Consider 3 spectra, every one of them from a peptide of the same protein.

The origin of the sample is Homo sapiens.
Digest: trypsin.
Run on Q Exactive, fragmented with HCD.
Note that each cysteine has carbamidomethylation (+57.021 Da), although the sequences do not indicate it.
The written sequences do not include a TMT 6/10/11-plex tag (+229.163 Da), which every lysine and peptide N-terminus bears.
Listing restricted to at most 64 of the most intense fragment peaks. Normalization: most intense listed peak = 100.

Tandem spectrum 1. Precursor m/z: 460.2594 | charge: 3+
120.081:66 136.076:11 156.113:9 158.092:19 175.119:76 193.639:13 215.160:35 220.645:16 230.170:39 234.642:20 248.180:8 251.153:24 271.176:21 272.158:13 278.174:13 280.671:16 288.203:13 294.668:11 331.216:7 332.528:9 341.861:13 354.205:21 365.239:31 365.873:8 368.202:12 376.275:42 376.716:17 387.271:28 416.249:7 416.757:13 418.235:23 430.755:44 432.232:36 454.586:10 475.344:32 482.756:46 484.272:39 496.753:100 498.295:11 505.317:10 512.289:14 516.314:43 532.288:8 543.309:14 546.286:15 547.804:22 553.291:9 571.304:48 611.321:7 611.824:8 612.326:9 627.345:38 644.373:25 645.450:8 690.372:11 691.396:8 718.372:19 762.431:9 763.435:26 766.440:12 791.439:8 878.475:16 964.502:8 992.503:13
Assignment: RDSFQEVLR, 0.99
Assigned peaks: 120.08 F immonium, 158.09 y1-NH3, 175.12 y1, 193.64 b1++, 230.17 whole tag, 251.15 b2++, 271.18 y2-NH3, 288.20 y2, 294.67 b3++, 368.20 b4++, 387.27 y3, 432.23 b5++, 454.59 precursor-NH3+++, 484.27 b2-NH3, 496.75 b6++, 516.31 y4, 546.29 b7++, 571.30 b3-NH3, 627.35 y5-NH3, 644.37 y5, 718.37 b4-NH3, 791.44 y6, 878.48 y7, 964.50 a6, 992.50 b6

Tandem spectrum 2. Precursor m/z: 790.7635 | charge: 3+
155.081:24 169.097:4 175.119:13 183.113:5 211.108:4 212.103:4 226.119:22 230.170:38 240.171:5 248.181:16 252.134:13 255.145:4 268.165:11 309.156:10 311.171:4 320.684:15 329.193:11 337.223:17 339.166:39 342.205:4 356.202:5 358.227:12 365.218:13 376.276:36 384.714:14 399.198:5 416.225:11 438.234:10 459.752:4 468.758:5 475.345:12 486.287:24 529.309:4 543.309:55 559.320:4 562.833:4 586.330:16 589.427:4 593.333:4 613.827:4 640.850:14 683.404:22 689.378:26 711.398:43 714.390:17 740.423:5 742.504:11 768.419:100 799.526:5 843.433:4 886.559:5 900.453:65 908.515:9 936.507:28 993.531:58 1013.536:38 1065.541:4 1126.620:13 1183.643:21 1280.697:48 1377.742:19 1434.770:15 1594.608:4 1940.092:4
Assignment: GAQGPAGPAGPPGLIGEQGISGPR, 0.99
Assigned peaks: 155.08 int(GP), 169.10 int(PA), 175.12 y1, 226.12 int(GPA), 230.17 whole tag, 252.13 int(GPP), 255.15 y2-NH3, 268.17 int(PGL), 309.16 int(GPPG), 329.19 y3, 358.23 b2, 365.22 int(PPGL), 399.20 y4-NH3, 416.23 y4, 486.29 b3, 529.31 y5, 543.31 b4, 586.33 y6, 640.85 y13++, 683.40 a6, 689.38 y14++, 711.40 b6, 714.39 y7, 740.42 a7, 768.42 b7, 843.43 y8, 900.45 y9, 908.52 a9, 936.51 b9, 993.53 b10, 1013.54 y10, 1126.62 y11, 1183.64 y12, 1280.70 y13, 1377.74 y14, 1434.77 y15

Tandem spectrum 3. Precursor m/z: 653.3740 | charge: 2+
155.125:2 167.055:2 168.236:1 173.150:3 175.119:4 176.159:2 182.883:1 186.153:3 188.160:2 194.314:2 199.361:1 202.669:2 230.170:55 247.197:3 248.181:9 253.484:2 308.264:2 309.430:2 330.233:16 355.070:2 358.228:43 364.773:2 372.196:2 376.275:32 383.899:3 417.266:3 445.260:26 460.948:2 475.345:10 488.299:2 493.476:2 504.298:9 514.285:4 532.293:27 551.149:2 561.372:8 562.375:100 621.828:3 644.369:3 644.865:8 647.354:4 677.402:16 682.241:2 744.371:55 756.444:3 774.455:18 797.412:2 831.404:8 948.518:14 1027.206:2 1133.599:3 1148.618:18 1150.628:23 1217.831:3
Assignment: QSSPDSVK, 0.99
Assigned peaks: 230.17 whole tag, 330.23 a1, 358.23 b1, 376.28 y1, 417.27 a2, 445.26 b2, 475.35 y2, 504.30 a3, 514.29 b3-H2O, 532.29 b3, 562.38 y3, 644.37 precursor-H2O++, 644.87 precursor-NH3++, 677.40 y4, 744.37 b5, 756.44 y5-H2O, 774.46 y5, 831.40 b6, 948.52 y7

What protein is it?
Collagen alpha-3(VI) chain (COL6A3, P12111).